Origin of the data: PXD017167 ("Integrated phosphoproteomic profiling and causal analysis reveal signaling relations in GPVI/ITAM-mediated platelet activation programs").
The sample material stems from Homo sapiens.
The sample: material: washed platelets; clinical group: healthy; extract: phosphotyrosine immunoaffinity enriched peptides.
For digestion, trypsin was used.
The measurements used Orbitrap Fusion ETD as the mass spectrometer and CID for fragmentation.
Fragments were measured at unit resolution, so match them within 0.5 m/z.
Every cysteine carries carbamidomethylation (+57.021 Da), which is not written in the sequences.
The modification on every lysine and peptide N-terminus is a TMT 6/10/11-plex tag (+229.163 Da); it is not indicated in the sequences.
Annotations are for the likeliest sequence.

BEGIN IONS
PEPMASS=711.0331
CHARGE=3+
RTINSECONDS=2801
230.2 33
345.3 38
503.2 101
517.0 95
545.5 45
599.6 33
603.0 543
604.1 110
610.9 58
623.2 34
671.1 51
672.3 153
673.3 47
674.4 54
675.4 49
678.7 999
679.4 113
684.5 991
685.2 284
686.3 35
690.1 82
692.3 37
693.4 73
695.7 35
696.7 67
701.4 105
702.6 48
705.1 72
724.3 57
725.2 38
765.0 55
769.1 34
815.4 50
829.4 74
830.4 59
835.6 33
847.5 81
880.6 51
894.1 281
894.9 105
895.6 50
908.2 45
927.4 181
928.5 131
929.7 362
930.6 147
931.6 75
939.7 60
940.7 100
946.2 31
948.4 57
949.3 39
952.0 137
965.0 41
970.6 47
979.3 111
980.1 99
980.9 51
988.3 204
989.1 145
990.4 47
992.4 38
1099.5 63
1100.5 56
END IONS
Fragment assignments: 345.3: y3 +AVR, 684.5: y6 +PLE, 927.4: y7 +Y(+79.97), 1099.5: y9 +GD, 908.2: y14 2+, 503.2: b3 +SGE, 517.0: b6 2+ +TAK, 545.5: b7 2+ +G, 603.0: b8 2+ +D, 724.3: b9 2+ +Y(+79.97), 829.4: b11 2+ +PL, 894.1: b12 2+ +E, 929.7: b13 2+ +A, 979.3: b14 2+ +V, 928.5: y7 isotope, 1100.5: y9 isotope
Peptide call: SGETAKGDY(+79.97)PLEAVR [very high]
Modifications: phosphorylation on Y9
Calculated mass: 2130.0764 Da
Error: +0.5 ppm
Matched intensity: 42%
Source protein: Pyruvate kinase PKM (PKM, P14618)
Neutral mass: 2130.077 Da
Order not fixed by the main ion series: G2-E3, T4-K6, P10-L11